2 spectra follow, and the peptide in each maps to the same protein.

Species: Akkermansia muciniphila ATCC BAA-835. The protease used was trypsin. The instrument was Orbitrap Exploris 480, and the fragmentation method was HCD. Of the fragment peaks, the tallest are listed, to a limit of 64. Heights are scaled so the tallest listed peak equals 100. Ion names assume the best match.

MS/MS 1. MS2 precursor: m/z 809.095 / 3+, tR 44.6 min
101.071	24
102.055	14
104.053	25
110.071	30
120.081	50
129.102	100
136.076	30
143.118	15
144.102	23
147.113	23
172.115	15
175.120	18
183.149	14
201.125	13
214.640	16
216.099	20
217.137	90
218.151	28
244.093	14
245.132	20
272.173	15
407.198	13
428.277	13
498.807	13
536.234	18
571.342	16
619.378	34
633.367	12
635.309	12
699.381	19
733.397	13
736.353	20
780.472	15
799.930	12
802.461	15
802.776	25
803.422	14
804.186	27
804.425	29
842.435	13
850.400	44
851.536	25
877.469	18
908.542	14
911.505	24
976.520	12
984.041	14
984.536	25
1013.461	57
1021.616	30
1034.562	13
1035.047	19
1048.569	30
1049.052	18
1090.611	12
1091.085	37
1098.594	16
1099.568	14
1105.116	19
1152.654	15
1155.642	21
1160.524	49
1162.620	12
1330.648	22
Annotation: 147.113 -> y1 +K, 407.198 -> y3 +ME, 536.234 -> y4 +E, 635.309 -> y5 +V, 736.353 -> y6 +T, 850.400 -> y7 +N, 1013.461 -> y8 +Y, 1160.524 -> y9 +F, 1330.648 -> y11 +GL, 1091.085 -> y19++, 245.132 -> b2 +MI, 571.342 -> b5 +GLR, 911.505 -> b8 +PKD, 1152.654 -> b11 +IAG, 633.367 -> b12++ +L, 129.102 -> y1-H2O, 217.137 -> a2, 803.422 -> precursor-NH3+++, 102.055 -> E immonium, 104.053 -> M immonium, 120.081 -> F immonium, 136.076 -> Y immonium
Peptide call: MIGLRPKDIAGLFYNTVEMEK, 99%

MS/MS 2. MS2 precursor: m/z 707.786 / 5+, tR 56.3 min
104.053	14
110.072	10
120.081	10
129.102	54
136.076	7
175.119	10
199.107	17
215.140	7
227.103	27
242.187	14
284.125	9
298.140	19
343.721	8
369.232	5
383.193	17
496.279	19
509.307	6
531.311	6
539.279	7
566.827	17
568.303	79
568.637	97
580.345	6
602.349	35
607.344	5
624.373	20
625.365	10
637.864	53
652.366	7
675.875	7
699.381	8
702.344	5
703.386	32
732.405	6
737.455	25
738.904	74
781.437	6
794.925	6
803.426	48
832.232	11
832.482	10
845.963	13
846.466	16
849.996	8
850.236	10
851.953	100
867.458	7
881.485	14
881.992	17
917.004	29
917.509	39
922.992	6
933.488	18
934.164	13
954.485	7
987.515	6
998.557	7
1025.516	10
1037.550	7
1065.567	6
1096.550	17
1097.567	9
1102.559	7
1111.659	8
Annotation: 175.119 -> y1 +R, 343.721 -> y5++, 531.311 -> y8++ +LFD, 566.827 -> y9++ +A, 602.349 -> y10++ +A, 637.864 -> y11++ +A, 703.386 -> y12++ +M, 738.904 -> y13++ +A, 803.426 -> y14++ +E, 851.953 -> y15++ +P, 568.303 -> y15+++, 922.992 -> y17++ +AA, 987.515 -> y18++ +E, 933.488 -> y25+++, 242.187 -> b2 +LK, 624.373 -> b6, 737.455 -> b7 +L, 369.232 -> b7++, 781.437 -> b14++, 845.963 -> b15++ +E, 881.485 -> b16++ +A, 917.004 -> b17++ +A, 1065.567 -> b20++ +PEA, 607.344 -> b6-NH3, 199.107 -> int(PE-CO), 227.103 -> int(PE), 284.125 -> int(PDA), 298.140 -> int(APE), 383.193 -> int(PDAV), 496.279 -> int(PDAVL), 104.053 -> M immonium, 120.081 -> F immonium, 568.637 -> y15+++ isotope, 846.466 -> b15++ isotope, 881.992 -> b16++ isotope, 917.509 -> b17++ isotope
Peptide call: LKPDAVLPEELKEVEAAPEAMAAALFDLLRER, 99%

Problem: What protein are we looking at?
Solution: RNA helicase (Amuc_0452, B2UNH8).

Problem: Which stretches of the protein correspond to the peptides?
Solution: LKPDAVLPEELKEVEAAPEAMAAALFDLLRER (394-425), MIGLRPKDIAGLFYNTVEMEK (477-497).

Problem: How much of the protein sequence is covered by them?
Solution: 9% coverage, from 53 of 604 residues.